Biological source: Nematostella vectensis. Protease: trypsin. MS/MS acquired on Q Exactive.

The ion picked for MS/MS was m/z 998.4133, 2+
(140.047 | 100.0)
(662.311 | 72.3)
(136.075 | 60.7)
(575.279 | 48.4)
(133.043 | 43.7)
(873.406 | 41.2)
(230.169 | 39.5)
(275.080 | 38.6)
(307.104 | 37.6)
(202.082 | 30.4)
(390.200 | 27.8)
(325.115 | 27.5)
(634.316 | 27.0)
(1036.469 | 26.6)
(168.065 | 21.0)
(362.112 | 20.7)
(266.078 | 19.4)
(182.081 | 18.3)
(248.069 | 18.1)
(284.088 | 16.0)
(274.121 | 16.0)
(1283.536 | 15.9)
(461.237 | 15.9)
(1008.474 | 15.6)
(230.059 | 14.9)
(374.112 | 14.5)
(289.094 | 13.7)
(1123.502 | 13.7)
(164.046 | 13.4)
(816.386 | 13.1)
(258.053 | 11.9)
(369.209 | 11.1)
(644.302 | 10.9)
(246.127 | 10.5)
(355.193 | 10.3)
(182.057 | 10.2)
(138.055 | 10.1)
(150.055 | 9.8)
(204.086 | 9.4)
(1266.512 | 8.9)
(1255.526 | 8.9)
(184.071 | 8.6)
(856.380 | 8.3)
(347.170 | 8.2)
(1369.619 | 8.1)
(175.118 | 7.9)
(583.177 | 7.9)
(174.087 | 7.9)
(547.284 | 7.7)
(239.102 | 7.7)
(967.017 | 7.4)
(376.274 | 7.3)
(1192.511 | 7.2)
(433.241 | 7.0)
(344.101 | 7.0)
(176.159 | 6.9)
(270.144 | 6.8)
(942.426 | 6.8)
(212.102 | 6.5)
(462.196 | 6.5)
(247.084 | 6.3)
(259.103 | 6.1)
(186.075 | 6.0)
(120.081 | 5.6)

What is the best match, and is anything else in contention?
[+229.1629]-C[+57.0215]ANSPGGYSC[+57.0215]IC[+57.0215]NSGY
Est. probability: 0.99

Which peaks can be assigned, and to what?
133.043 Imm-C(cam) | 136.075 Imm-Y | 182.081 y1 | 212.102 int. PGG | 230.169 tag ion | 239.102 y2 | 259.103 int. NSG | 344.101 int. C[+57.0215]NS-H2O | 362.112 int. C[+57.0215]NS | 390.200 b1 | 433.241 a2 | 461.237 b2 | 462.196 int. PGGYS | 547.284 a3 | 575.279 b3 | 583.177 y5-NH3 | 634.316 a4 | 644.302 b4-H2O | 662.311 b4 | 816.386 b6 | 856.380 b7-NH3 | 873.406 b7 | 1008.474 a8 | 1036.469 b8 | 1123.502 b9 | 1266.512 b10-NH3 | 1283.536 b10

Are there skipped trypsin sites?
No missed sites.

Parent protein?
Uncharacterized protein (NEMVEDRAFT_v1g11770, A7SBY8), residues 324 to 339; number of other genes with the same peptide: 1.

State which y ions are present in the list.
y1 and y2.

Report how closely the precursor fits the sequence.
With a calculated m/z of 998.4135, the error comes to -0.2 ppm.